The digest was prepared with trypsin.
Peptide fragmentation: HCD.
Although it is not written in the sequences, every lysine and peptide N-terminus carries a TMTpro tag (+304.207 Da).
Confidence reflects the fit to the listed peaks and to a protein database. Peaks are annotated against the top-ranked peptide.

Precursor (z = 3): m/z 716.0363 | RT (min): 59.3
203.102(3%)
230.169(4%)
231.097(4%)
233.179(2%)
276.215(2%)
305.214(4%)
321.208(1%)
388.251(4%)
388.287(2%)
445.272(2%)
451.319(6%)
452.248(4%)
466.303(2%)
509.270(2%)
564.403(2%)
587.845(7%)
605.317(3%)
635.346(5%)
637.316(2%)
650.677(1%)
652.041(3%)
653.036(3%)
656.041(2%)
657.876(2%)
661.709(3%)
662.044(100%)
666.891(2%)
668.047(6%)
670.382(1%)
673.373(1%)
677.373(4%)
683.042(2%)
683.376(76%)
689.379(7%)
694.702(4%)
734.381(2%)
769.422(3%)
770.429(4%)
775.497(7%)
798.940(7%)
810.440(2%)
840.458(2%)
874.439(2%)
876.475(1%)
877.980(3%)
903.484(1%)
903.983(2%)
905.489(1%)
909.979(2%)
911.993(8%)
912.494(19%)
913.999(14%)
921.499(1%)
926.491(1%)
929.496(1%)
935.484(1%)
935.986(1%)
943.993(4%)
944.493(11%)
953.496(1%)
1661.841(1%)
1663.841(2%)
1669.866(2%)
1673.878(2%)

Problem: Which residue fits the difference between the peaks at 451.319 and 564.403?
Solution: A gap of 113.084 fits leucine or isoleucine (L/I), residue mass 113.084.

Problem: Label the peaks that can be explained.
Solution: 305.214 tag ion, 388.251 y4²⁺, 445.272 b2-CH4SO, 451.319 y1, 452.248 b1, 466.303 y5²⁺, 509.270 b2, 564.403 y2, 587.845 y8²⁺, 637.316 b11-H3PO4²⁺, 657.876 y10-H3PO4²⁺, 670.382 b5-CH4SO, 683.376 precursor-H3PO4³⁺, 694.702 precursor-CH4SO³⁺, 734.381 b5, 770.429 y13-H3PO4²⁺, 775.497 y4, 798.940 y14-H3PO4²⁺, 874.439 b7-H3PO4

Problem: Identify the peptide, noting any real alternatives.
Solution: M[Oxidation]GPGAAS[Phospho]GGERPNLK [0.99]

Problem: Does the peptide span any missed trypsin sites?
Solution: There are none.

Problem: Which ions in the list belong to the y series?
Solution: y1, y2, y4, y5 and y8.

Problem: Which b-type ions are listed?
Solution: b1, b2 and b5.

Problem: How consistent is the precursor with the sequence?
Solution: The calculated m/z is 716.0372, so the error is -1.3 ppm.